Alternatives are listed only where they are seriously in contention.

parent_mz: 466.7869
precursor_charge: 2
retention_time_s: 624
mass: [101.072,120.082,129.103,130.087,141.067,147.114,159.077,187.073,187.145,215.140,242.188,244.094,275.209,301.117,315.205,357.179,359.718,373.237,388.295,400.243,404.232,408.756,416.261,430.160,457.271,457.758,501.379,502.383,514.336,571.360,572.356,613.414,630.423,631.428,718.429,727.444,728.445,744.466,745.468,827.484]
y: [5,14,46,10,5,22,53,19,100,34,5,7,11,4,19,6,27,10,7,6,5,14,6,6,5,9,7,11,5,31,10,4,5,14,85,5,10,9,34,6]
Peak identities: {"y1": 147.11, "y3": 315.21, "y5": 514.34, "y6": 571.36, "y7": 718.43, "y7^2": 359.72, "y8^2": 416.26, "b2": 215.14, "y1-H2O": 129.10, "y1-NH3": 130.09, "a2": 187.15, "internal-FGAK": 404.23, "imm(F)": 120.08}
Putative IDs:
1. TLFGAKPAK (confident)
Modifications: none | Molecular formula: C44H73N11O11 | Calculated mass: 931.5491 Da | Matched intensity: 59% | Cleavages seen: 6 of 8 | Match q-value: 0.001 | Stretches of unproven order: A5-K6, P7-A8
Probably mixed in: DANELLKK (2+, m/z 465.77): b2 187.07, y2 275.21, b3 301.12, y3 388.30, b4 430.16, y4 501.38, y5 630.42, y6 744.47

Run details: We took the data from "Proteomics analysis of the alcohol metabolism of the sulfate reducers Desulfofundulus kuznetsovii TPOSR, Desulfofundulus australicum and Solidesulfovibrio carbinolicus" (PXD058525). Experimental condition: material: cells; genotype: wild type; treatment: electron donor: ethanol; dose: 20 mM; medium: sulfate basal medium with cobalt and vitamin B12; time: mid-exponential phase. Digestion protease: trypsin. The spectra come from Orbitrap Exploris 480, and fragmentation was by HCD.